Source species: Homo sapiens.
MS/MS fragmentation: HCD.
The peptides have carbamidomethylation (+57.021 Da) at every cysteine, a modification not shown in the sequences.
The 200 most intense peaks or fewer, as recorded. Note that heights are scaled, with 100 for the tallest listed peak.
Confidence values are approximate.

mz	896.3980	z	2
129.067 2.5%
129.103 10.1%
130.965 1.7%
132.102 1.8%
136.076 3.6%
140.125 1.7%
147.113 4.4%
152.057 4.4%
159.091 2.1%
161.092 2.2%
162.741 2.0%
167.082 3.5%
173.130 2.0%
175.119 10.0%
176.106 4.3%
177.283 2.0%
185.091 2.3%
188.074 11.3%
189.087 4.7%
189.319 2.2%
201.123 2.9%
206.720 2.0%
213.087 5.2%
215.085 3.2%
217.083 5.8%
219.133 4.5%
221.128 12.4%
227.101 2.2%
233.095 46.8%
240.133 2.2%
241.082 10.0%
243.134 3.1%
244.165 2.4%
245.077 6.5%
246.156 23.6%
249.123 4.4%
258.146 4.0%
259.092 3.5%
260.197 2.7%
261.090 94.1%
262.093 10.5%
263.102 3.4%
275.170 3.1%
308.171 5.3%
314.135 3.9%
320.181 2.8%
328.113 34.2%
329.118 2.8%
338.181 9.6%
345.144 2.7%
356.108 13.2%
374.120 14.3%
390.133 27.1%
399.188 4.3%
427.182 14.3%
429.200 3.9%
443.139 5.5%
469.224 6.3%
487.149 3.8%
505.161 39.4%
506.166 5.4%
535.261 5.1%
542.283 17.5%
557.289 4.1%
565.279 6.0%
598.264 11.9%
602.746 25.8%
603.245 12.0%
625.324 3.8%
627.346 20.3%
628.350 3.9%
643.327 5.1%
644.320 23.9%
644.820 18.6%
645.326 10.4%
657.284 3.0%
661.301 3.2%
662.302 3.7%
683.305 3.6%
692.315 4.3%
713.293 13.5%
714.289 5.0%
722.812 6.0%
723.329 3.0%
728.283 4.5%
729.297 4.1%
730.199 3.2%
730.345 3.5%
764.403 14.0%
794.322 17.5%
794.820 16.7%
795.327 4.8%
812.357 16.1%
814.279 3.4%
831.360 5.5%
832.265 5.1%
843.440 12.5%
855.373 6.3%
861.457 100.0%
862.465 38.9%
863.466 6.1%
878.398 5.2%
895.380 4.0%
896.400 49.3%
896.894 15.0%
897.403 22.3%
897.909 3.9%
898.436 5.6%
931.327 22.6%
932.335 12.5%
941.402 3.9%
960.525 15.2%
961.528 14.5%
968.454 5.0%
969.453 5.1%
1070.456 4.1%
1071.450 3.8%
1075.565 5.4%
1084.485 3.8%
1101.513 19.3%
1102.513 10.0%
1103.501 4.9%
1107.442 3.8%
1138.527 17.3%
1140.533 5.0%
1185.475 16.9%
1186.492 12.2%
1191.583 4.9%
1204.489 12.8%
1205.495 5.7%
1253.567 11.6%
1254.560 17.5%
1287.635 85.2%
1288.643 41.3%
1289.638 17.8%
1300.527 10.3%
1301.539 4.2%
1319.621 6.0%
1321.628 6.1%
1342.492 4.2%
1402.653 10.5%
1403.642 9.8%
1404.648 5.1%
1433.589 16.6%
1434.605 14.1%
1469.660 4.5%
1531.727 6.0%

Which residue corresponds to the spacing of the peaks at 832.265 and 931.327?
With a residue mass of 99.068, valine (V) matches the gap of 99.062.

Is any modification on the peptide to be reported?
The answer is no.

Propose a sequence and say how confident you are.
#1 MEEDPDDVPHGHITSL [99%]

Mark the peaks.
132.102  y1
161.092  internal TS-CO
185.091  internal DP-CO
189.087  internal TS
201.123  y2-H2O
213.087  internal DP
217.083  internal ED-CO
219.133  y2
233.095  a2
241.082  internal EE-H2O
245.077  internal ED
259.092  internal EE
261.090  b2
262.093  b2 isotope
308.171  internal GHI
320.181  y3
328.113  internal DPD
329.118  internal DPD isotope
356.108  internal EED-H2O
374.120  internal EED
390.133  b3
427.182  internal PDDV
429.200  internal PHGH
443.139  internal DPDD
487.149  b4-H2O
505.161  b4
506.166  b4 isotope
542.283  internal PHGHI
627.346  y6
628.350  y6 isotope
643.327  internal PHGHIT
644.320  y12(2+)
644.820  y12(2+) isotope
645.326  y12(2+) 2nd isotope
764.403  y7
832.265  b7
843.440  y8-H2O
861.457  y8
862.465  y8 isotope
863.466  y8 2nd isotope
896.400  precursor(2+)
896.894  precursor(2+) isotope
897.403  precursor(2+) 2nd isotope
897.909  precursor(2+) 3rd isotope
931.327  b8
932.335  b8 isotope
960.525  y9
961.528  y9 isotope
1075.565  y10
1287.635  y12
1288.643  y12 isotope
1289.638  y12 2nd isotope
1402.653  y13

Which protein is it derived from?
N-alpha-acetyltransferase 10 (NAA10, P41227), residues 60 to 75.